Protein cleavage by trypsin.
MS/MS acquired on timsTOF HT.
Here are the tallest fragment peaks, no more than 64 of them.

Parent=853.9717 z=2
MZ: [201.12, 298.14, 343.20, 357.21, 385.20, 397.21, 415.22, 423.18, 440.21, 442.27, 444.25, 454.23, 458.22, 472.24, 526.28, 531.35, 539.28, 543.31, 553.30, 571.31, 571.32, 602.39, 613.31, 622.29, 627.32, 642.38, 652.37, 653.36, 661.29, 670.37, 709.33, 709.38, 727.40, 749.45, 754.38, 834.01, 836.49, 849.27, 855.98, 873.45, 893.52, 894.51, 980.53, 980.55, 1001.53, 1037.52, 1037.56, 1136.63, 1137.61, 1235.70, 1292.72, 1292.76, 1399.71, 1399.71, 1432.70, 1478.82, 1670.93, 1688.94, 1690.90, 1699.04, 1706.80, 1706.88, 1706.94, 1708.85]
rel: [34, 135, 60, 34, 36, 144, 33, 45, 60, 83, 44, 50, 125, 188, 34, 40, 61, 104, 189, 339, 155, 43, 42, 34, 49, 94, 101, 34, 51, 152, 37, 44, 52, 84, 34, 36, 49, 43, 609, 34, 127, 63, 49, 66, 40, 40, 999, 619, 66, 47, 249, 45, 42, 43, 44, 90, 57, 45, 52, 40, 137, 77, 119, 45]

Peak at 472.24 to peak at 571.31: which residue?
The gap equals 99.07 and corresponds to valine (V), which has a residue mass of 99.07.

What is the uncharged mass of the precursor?
1705.929 Da. Working: subtract the proton mass 1.00728 from the m/z, then multiply by 2.

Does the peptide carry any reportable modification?
No, none.

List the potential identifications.
- DISVGVVGSGSFATAIVK (confidence 99%)

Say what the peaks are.
531.35 y5+; 602.39 y6+; 749.45 y7+; 836.49 y8+; 893.52 y9+; 980.53 y10+; 1037.56 y11+; 1136.63 y12+; 1235.70 y13+; 1292.72 y14+; 1478.82 y16+; 415.22 b4+; 472.24 b5+; 571.31 b6+; 670.37 b7+; 727.40 b8+; 298.14 b3-H2O+; 397.21 b4-H2O+; 454.23 b5-H2O+; 553.30 b6-H2O+; 652.37 b7-H2O+; 709.38 b8-H2O+; 201.12 a2+; 444.25 a5+; 543.31 a6+; 642.38 a7+; 1706.94 p+; 343.20 SVGV internal; 357.21 ISVG internal